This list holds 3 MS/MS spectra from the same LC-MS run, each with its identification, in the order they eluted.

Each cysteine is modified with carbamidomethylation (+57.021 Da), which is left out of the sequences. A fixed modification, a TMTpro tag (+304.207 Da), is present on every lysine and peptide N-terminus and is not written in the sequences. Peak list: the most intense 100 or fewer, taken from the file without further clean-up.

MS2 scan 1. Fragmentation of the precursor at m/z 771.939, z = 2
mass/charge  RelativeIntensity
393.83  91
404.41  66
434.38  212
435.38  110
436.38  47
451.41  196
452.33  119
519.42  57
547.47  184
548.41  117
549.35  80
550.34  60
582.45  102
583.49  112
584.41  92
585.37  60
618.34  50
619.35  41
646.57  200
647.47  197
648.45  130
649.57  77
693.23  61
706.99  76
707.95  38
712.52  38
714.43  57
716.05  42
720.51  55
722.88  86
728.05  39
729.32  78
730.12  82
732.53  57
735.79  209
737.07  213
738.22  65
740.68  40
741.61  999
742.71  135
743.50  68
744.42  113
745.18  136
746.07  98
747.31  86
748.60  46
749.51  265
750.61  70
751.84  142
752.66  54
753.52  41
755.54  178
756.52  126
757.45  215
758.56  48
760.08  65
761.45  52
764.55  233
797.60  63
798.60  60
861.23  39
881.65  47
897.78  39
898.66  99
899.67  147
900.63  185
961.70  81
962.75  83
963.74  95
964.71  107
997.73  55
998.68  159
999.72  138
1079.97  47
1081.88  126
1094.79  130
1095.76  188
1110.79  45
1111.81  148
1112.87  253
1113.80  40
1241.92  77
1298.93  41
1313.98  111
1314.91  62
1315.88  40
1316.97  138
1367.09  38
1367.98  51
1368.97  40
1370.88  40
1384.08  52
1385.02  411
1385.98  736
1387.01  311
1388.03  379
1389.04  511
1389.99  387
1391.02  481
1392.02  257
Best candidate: ELVEGEMK [strong]
Fragment annotation: y1 = 451.41 | y2 = 582.45 | b1 = 434.38 | b2 = 547.47 | b3 = 646.57 | b6 = 961.70 | b4-18 = 757.45 | a2 = 519.42 | b4-18 iso1 = 758.56

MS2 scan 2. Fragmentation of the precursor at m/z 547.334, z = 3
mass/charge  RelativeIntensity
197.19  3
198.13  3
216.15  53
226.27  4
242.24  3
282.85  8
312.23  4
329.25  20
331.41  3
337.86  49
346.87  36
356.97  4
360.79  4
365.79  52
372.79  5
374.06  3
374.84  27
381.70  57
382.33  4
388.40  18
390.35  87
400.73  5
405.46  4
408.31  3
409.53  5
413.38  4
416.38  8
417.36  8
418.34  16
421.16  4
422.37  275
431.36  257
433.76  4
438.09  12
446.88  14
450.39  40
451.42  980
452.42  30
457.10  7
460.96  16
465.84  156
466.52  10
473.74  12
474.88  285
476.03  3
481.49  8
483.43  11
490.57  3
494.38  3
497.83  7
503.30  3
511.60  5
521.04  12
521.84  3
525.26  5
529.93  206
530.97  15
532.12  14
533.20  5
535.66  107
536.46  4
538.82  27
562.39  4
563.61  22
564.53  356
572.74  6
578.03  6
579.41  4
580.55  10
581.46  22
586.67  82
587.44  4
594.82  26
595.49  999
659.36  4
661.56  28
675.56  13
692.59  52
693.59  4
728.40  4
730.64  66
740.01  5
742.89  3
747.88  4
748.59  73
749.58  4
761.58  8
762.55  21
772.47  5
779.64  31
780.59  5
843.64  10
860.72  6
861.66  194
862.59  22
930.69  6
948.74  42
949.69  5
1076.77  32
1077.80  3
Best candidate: INESLSQLK [very strong]
Fragment annotation: y1 = 451.42 | y2 = 564.53 | y3 = 692.59 | y3^2+ = 346.87 | y4 = 779.64 | b3 = 661.56 | b4 = 748.59 | b4^2+ = 374.84 | b5 = 861.66 | b5^2+ = 431.36 | b6 = 948.74 | b6^2+ = 474.88 | b7 = 1076.77 | b8^2+ = 595.49 | y4-17 = 762.55 | b4-18^2+ = 365.79 | b5-18^2+ = 422.37 | b6-18^2+ = 465.84 | b7-18^2+ = 529.93 | b8-18^2+ = 586.67 | y4^2+ or a1 = 390.35 | y1 iso1 = 452.42 | y3 iso1 = 693.59 | b4 iso1 = 749.58 | y4 iso1 = 780.59 | b5 iso1 = 862.59 | b6 iso1 = 949.69 | b7 iso1 = 1077.80

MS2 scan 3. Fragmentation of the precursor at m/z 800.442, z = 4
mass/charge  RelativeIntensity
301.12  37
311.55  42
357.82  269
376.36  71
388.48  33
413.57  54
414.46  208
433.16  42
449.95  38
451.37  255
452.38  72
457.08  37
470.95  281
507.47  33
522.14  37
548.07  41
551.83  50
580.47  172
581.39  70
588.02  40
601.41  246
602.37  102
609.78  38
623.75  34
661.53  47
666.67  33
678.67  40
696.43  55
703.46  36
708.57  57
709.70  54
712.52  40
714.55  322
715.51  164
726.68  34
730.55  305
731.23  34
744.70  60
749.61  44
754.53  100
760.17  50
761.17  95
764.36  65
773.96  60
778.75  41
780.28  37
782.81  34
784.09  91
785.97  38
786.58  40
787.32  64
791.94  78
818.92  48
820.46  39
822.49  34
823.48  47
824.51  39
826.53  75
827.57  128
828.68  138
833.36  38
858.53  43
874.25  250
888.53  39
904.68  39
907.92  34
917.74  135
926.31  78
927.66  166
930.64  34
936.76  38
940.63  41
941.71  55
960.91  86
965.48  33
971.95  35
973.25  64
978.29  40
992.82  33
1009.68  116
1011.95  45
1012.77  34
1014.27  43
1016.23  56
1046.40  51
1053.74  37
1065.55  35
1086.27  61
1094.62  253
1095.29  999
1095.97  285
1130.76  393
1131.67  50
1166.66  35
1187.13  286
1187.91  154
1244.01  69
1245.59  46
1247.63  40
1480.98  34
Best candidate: APQLLIAPFKEEDEWDSPHIVR [very strong]
Fragment annotation: y6 = 708.57 | y7 = 823.48 | y8 = 1009.68 | y15^2+ = 1094.62 | b1 = 376.36 | b3 = 601.41 | b4 = 714.55 | b4^2+ = 357.82 | b5 = 827.57 | b5^2+ = 414.46 | b6 = 940.63 | b6^2+ = 470.95 | b14^2+ = 1095.97 | b3 iso1 = 602.37 | b4 iso1 = 715.51

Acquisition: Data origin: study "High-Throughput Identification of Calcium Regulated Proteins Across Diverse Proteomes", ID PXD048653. The origin of the sample is Homo sapiens. Experimental condition: strain: HEK293T; material: cell lysate, soluble fraction after heating; treatment: thermal gradient 42-62 °C (PISA). Proteins were subjected to digestion with trypsin. Acquired on Orbitrap Eclipse with CID. The fragment scans are low resolution (about ±0.5 m/z).